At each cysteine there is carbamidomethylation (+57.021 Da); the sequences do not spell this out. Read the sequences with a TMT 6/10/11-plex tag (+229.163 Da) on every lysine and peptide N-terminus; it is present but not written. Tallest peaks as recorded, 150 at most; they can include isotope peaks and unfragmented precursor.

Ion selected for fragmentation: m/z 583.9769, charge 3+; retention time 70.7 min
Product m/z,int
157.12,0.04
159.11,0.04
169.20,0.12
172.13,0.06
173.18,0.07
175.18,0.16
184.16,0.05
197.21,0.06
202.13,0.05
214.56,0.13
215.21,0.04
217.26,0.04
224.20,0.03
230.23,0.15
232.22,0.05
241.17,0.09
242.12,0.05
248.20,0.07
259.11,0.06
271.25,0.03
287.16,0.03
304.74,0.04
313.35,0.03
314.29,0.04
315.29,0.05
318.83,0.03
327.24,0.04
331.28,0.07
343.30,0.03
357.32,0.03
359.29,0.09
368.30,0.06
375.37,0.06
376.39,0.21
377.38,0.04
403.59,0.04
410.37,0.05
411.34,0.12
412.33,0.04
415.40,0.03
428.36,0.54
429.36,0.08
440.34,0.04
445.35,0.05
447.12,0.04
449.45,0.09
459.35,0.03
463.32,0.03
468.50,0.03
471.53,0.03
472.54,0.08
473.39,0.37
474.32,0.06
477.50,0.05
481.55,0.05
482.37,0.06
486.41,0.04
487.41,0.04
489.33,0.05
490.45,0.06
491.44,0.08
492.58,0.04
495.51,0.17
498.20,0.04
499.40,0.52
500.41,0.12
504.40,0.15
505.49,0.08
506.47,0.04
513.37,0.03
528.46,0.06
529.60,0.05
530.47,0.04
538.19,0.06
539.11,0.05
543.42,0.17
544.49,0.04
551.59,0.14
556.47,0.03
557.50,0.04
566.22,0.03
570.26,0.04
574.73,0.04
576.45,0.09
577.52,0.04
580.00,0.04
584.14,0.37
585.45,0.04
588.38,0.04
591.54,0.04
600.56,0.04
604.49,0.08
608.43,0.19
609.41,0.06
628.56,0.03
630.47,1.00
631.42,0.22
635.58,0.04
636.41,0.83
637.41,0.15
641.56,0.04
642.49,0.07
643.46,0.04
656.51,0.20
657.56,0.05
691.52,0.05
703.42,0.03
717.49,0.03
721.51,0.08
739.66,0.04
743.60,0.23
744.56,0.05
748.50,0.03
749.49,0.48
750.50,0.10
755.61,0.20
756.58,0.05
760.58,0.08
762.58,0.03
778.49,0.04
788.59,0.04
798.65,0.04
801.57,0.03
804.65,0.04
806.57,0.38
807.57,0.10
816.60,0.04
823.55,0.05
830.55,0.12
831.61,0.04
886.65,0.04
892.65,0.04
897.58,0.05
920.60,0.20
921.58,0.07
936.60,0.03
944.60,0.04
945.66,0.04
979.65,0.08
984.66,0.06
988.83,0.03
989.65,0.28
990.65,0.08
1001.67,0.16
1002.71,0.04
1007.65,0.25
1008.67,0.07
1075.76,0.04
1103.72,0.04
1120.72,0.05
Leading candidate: ENYLGNSLMAPVGR - very strong, 99%
Mods: only the fixed ones
Calculated mass: 1748.9082 Da
Precursor error: +0.4 ppm
Matched intensity: 54%
Cleavages seen: 12 of 13
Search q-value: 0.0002
Protein's organism: Homo sapiens
Precursor neutral mass: 1748.909 Da
Residues the ladder does not order: P11-V12
Peak labels: 175.18 y1, 232.22 y2, 359.29 b1, 411.34 y4-NH3, 412.33 y4-NH3 iso1, 428.36 y4, 429.36 y4 iso1, 445.35 a2, 473.39 b2, 474.32 b2 iso1, 495.51 b7-H2O++, 499.40 y5, 500.41 y5 iso1, 504.40 b7++, 608.43 a3, 630.47 y6, 631.42 y6 iso1, 636.41 b3, 637.41 b3 iso1, 743.60 y7, 744.56 y7 iso1, 749.49 b4, 750.50 b4 iso1, 806.57 b5, 807.57 b5 iso1, 830.55 y8, 831.61 y8 iso1, 920.60 b6, 921.58 b6 iso1, 944.60 y9, 989.65 b7-H2O, 990.65 b7-H2O iso1, 1001.67 y10, 1002.71 y10 iso1, 1007.65 b7, 1008.67 b7 iso1, 1120.72 b8

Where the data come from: Sampled organism(s): Homo sapiens. Protease: trypsin. The fragmentation method was HCD, and the measurements were made on Orbitrap Fusion. Expect fragment mass errors of up to 0.5 m/z.